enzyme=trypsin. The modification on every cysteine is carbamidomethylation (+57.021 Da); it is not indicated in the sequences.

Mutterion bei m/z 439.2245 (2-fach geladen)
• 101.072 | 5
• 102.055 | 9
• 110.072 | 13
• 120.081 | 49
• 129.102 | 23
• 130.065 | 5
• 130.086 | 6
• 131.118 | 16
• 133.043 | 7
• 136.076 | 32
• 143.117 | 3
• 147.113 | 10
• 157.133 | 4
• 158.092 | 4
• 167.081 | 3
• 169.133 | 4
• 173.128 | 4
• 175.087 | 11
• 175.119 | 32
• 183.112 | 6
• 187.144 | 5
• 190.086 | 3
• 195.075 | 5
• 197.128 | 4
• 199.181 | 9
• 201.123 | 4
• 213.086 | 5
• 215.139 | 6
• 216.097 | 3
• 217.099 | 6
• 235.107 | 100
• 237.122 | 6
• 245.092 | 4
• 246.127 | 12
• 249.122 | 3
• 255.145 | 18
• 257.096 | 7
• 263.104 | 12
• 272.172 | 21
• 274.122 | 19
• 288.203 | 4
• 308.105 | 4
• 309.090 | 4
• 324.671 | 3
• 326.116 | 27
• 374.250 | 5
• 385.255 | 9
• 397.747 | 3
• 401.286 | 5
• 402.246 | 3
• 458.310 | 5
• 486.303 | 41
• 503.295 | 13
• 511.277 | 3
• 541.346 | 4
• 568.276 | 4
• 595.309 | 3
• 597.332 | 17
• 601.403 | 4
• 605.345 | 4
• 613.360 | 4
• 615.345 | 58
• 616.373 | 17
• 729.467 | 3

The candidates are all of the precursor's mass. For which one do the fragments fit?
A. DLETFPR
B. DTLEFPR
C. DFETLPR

Option C, DFETLPR.

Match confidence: very high
Ion assignments: 102.055 = Imm-E | 120.081 = Imm-F | 158.092 = y_1-NH3 | 175.119 = y_1 | 187.144 = internal-TL-CO | 197.128 = internal-TL-H2O | 215.139 = internal-TL | 235.107 = a_2 | 245.092 = b_2-H2O | 255.145 = y_2-NH3 | 263.104 = b_2 | 272.172 = y_2 | 385.255 = y_3 | 486.303 = y_4 | 597.332 = y_5-H2O | 615.345 = y_5